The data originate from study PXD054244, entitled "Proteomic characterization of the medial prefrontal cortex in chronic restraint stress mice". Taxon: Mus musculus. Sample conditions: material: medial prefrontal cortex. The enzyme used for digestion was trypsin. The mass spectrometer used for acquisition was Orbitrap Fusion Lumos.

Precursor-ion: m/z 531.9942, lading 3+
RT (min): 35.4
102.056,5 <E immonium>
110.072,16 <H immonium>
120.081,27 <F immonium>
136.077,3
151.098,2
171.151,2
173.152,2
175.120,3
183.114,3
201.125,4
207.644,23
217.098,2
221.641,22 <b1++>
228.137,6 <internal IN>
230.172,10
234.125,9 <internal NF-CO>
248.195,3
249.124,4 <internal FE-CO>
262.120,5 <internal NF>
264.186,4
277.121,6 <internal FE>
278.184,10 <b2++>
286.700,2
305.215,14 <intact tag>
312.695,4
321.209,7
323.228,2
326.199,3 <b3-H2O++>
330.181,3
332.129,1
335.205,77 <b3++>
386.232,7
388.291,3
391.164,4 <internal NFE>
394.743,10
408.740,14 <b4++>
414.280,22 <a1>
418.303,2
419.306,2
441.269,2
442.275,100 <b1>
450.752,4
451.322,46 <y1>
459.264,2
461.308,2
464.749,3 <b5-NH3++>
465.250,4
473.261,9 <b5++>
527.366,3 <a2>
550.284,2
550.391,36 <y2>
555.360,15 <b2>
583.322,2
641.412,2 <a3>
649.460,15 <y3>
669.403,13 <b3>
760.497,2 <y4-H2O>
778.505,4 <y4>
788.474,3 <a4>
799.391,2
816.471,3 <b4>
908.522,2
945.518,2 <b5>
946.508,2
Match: [TMTpro]-HINFEVVK[TMTpro], 0.99
Mods: a TMTpro tag on the N-terminus and a TMTpro tag on K8
Monoisotopic mass: 1592.9536 Da
Precursor mass error: +4.5 ppm
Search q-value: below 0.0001
Protein match: Protein pelota homolog (Pelo, Q80X73)
Residues: 196-203